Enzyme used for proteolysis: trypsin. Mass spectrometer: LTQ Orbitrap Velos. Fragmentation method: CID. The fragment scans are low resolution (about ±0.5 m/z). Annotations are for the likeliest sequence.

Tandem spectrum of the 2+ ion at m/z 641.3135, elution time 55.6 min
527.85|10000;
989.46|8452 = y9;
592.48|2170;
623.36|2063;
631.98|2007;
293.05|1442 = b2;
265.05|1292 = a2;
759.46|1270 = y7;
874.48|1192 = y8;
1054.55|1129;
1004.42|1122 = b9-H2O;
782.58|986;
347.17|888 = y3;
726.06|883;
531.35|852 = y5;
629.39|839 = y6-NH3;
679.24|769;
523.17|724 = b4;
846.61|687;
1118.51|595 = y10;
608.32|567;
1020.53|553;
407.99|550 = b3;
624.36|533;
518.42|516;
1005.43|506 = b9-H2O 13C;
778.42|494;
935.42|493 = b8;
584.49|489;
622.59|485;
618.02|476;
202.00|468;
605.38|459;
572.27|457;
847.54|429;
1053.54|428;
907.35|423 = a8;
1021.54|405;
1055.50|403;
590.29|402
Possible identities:
1. YEDDIDALSIK, very high
Modifications: none; Formula: C56H88N12O22; Theoretical neutral mass: 1280.6136 Da; Precursor mass error: -0.9 ppm; Bond coverage: 6 of 10; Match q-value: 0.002; Stretches of unproven order: I5-D6, A7-L8, S9-K11